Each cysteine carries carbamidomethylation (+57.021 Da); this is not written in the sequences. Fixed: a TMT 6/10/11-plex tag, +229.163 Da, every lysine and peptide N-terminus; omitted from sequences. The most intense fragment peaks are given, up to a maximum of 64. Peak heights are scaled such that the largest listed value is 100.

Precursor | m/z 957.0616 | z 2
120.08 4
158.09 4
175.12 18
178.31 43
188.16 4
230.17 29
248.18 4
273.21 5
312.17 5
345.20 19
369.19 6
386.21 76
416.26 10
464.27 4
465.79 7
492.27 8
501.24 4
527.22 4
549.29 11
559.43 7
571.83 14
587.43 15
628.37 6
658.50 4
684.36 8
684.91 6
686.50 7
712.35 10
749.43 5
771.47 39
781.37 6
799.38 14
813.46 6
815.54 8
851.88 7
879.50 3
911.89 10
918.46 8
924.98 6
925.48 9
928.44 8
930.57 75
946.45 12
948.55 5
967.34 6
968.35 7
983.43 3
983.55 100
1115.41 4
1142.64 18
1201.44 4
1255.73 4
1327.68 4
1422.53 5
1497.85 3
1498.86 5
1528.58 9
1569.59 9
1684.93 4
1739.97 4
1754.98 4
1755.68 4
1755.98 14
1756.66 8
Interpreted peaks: 175.12 = y_1; 416.26 = y_3; 771.47 = y_6; 983.55 = y_8; 587.43 = b_1; 686.50 = b_2; 815.54 = b_3; 930.57 = b_4; 1142.64 = b_6; 571.83 = b_6++; 1255.73 = b_7; 628.37 = b_7++; 684.91 = b_8++; 1497.85 = b_9; 749.43 = b_9++; 813.46 = b_10++; 158.09 = y_1-NH3; 559.43 = a_1; 658.50 = a_2; 948.55 = precursor-NH3++; 230.17 = cleaved tag; 1498.86 = b_9 13C
Possible identities:
  KVEDPDLLEQIR (confident)
Residues the ladder does not order: P5-D6

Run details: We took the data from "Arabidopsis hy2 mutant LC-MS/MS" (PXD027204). Biological source: Arabidopsis thaliana. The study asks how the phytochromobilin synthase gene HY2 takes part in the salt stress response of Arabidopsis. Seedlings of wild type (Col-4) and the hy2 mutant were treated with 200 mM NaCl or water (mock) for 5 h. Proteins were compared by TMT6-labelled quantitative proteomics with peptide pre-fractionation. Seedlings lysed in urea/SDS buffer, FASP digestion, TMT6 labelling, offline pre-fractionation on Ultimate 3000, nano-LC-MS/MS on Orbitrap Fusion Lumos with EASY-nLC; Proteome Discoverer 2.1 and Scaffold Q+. Digestion: trypsin. Fragmentation by HCD; spectra measured on Orbitrap Fusion Lumos.